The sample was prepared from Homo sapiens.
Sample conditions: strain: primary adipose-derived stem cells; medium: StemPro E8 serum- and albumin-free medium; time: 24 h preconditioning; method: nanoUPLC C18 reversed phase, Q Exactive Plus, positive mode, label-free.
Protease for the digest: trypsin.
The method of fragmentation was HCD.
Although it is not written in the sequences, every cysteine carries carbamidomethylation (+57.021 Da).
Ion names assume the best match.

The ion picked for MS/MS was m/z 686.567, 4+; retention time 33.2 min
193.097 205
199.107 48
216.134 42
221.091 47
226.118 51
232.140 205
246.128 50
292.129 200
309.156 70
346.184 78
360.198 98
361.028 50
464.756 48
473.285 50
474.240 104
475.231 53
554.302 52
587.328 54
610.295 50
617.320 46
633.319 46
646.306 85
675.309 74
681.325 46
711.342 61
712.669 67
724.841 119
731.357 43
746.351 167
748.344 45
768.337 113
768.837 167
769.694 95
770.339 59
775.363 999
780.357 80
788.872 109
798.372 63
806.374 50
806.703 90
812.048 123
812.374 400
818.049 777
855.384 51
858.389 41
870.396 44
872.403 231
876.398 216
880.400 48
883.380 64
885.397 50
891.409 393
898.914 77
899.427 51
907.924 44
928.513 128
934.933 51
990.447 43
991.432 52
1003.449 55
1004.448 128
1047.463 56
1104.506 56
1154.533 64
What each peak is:
y2 +GR 232.140
y3 +N 346.184
y4 +Q 474.240
y5 +L 587.328
y7 +EC 876.398
y8 +D 991.432
y9 +I 1104.506
y12++ +CRD 768.337
y14++ +TE 883.380
y17+++ +LTR 712.669
y18+++ +T 746.351
y19+++ +S 775.363
y20+++ +Q 818.049
y21+++ +Y 872.403
y22+++ +G 891.409
b3 +AGY 292.129
y7-H2O 858.389
y16-NH3++ 1003.449
b17-NH3++ 990.447
internal GY-CO 193.097
internal GY 221.091
y12++ M+1 768.837
Suggested sequence: AGYQSTLTRTECRDIDECLQNGR
Confidence: 0.99
Close rivals: none found
Chemical formula: C109H179N37O42S2
Monoisotopic mass: 2742.2450 Da
Bond coverage: 15 of 22
Protein match: Fibrillin-1 (FBN1, P35555)
Precursor neutral mass: 2742.239 Da